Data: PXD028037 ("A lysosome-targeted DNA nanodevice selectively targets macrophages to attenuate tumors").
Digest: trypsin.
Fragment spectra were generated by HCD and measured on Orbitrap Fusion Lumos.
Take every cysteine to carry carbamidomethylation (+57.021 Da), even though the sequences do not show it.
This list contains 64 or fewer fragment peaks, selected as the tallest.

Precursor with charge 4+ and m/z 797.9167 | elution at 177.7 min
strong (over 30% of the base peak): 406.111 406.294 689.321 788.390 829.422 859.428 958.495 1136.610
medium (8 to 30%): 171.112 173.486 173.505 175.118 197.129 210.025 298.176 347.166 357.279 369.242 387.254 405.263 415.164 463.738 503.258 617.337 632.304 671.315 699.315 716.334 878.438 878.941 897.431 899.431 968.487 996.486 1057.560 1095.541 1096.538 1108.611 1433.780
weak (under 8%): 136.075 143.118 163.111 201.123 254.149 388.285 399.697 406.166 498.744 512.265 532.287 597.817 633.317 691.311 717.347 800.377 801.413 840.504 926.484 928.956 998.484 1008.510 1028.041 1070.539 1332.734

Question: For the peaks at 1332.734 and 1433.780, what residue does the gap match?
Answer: The match is threonine (T): gap 101.046, residue mass 101.048.

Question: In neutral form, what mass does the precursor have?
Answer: The value is 3187.638 Da, the product of (m/z − 1.00728) and 4.

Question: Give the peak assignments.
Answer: y1 (175.118) | y3 (347.166) | y5 (503.258) | y6 (632.304) | y7 (689.321) | y8 (788.390) | y9 (859.428) | y10 (958.495) | y11 (1057.560) | y17++ (801.413) | y19++ (878.438) | y20++ (928.956) | b6 (716.334) | b7 (829.422) | b8 (926.484) | b8++ (463.738) | b9++ (512.265) | b10 (1136.610) | b11++ (617.337) | b12 (1332.734) | b13 (1433.780) | y7-H2O (671.315) | b6-NH3 (699.315) | b20-NH3++ (1008.510) | a3 (254.149) | a10 (1108.611) | int(GL-CO) (143.118) | int(GL) (171.112) | int(PV) (197.129) | int(VT) (201.123) | int(PVT) (298.176) | int(PGME) (415.164) | Y immonium (136.075) | y19++ isotope (878.941)

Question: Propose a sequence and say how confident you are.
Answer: [-17.0265]-QGLYDRLPPLPVTPGMEGAGVVVAVGEGVGDR (99%)

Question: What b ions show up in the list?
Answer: b6, b7, b8, b9, b10, b11, b12 and b13.